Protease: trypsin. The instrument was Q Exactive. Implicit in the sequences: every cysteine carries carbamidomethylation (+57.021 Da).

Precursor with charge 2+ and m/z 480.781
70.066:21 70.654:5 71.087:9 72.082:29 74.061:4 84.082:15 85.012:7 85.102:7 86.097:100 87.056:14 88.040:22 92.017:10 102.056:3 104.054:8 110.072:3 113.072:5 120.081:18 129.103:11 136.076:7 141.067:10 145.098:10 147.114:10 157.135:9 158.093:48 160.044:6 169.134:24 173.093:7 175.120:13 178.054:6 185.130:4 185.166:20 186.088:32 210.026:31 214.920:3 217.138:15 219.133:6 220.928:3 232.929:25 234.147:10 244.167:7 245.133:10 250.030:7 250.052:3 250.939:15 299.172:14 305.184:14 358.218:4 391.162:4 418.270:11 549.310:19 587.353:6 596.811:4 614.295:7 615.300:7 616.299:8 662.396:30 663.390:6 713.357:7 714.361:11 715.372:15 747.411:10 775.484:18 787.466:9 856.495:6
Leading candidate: NALLMLASK
Confidence: 99%
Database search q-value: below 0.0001; Measured neutral mass: 959.547 Da; Order not fixed by the main ion series: N1-A2
Identified fragments: 86.097 imm(L/I); 158.093 a2; 186.088 b2; 662.396 y6; 549.310 y5; 775.484 y7; 84.082 imm(K-NH3); 305.184 y3; 87.056 a1; 299.172 b3; 418.270 y4; 129.103 y1-H2O; 234.147 y2; 147.114 y1; 104.054 imm(M); 358.218 internal LLM